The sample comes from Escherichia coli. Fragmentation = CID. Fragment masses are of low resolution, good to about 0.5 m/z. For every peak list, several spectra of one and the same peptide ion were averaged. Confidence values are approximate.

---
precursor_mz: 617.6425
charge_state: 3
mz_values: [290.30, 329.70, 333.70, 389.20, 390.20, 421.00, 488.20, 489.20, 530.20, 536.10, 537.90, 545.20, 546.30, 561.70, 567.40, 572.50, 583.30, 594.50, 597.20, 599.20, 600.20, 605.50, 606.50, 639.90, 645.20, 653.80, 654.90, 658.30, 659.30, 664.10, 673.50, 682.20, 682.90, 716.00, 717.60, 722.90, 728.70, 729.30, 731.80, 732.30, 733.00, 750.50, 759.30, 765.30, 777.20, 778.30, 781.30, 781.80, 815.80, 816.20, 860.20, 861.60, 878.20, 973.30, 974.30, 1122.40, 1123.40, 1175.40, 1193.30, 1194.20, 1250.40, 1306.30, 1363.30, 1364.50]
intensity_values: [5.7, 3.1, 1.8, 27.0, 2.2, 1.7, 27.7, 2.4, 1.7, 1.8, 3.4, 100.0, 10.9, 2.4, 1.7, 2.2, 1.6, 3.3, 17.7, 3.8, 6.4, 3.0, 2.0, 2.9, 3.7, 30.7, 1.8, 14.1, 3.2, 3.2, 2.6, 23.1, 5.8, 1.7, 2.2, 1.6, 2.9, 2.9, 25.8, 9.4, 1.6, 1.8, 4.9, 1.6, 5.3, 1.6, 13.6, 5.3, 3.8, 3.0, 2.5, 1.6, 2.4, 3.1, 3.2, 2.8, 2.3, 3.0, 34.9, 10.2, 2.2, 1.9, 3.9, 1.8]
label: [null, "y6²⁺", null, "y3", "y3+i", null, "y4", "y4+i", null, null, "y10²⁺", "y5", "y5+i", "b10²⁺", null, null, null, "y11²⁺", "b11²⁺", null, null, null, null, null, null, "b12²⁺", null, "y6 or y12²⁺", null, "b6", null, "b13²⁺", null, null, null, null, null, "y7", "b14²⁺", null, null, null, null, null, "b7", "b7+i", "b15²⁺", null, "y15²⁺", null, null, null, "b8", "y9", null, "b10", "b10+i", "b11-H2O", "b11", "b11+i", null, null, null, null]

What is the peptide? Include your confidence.
GYISDQLTDEAIGVVDR (prob. 0.99)

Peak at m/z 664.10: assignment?
The ion b6 gives the peak at m/z 664.10; it corresponds to the first 6 residues (GYISDQ), charge 1+.

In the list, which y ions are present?
y3, y4, y5, y6, y7, y9, y10, y11 and y15.

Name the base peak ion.
That's y5 at m/z 545.20, in other words the last 5 residues (GVVDR), charge 1+.

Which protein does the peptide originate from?
Uncharacterized sulfatase YdeN (ydeN, P77318), residues 252 to 268.